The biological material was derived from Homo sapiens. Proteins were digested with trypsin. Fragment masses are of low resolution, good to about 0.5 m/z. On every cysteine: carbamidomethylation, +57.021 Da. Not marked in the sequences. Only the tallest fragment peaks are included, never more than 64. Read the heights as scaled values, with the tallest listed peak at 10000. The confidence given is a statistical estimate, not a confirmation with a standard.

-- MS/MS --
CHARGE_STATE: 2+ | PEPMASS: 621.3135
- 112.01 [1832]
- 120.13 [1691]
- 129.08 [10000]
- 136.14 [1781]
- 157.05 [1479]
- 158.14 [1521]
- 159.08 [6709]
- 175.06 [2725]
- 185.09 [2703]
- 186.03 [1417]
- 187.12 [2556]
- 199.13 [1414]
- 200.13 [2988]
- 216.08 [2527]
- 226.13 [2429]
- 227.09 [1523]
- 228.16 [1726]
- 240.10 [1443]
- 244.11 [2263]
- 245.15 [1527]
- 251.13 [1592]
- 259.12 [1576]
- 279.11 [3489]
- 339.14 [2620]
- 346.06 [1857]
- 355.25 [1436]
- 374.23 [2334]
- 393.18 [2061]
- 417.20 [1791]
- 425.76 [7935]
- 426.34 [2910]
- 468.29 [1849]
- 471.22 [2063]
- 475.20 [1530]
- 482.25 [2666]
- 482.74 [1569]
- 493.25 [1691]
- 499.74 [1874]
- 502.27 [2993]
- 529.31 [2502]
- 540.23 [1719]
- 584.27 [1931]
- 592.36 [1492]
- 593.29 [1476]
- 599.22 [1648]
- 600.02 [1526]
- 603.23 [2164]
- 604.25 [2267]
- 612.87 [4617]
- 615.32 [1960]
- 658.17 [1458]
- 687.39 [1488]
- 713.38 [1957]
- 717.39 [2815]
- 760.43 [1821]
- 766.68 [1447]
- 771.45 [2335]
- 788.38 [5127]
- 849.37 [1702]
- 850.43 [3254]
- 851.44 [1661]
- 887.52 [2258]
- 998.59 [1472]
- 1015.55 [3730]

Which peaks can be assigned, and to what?
279.11 y2 | 529.31 y4 | 658.17 y5 | 771.45 y6 | 998.59 y8 | 499.74 y8++ | 244.11 b2 | 471.22 b4 | 584.27 b5 | 713.38 b6 | 850.43 b7 | 425.76 b7++ | 374.23 y3-H2O | 226.13 b2-H2O | 355.25 b3-NH3 | 216.08 a2 | 851.44 b7 isotope

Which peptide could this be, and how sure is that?
NEKVIEHIME
Assignment confidence: very strong, 99%

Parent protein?
Protein S100-A9 (S100A9, P06702), residues 55 to 64.

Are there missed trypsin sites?
Missed cleavages: 1; C-terminal to K3.

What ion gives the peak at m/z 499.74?
The peak at m/z 499.74 is assigned to y8++, which represents the last 8 residues (KVIEHIME), charge 2+.

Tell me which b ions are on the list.
b2, b4, b5, b6 and b7.